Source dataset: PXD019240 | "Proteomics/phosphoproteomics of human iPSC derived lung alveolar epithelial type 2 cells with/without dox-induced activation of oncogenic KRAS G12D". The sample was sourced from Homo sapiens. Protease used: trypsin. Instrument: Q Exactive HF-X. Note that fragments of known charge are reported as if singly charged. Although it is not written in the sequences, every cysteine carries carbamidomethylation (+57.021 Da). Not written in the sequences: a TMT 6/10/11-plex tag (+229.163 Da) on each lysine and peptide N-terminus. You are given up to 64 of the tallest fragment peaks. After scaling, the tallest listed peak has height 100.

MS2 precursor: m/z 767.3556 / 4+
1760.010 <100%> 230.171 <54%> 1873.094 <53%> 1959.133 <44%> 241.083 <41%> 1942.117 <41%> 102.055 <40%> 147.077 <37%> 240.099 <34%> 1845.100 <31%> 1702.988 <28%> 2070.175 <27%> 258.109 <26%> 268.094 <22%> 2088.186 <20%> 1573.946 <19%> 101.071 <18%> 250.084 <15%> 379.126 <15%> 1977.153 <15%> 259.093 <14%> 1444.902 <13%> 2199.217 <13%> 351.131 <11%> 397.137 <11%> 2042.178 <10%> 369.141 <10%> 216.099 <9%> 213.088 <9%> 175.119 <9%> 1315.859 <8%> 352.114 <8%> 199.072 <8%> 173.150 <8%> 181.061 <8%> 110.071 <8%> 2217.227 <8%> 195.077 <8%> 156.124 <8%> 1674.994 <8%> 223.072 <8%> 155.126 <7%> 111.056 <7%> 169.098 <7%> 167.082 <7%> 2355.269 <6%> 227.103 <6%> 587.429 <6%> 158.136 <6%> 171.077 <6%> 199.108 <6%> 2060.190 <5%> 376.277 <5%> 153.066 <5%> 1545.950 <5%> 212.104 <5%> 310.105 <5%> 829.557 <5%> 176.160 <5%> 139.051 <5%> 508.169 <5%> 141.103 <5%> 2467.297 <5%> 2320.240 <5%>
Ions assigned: -
Peptide: not identified
Observed mass: 3065.393 Da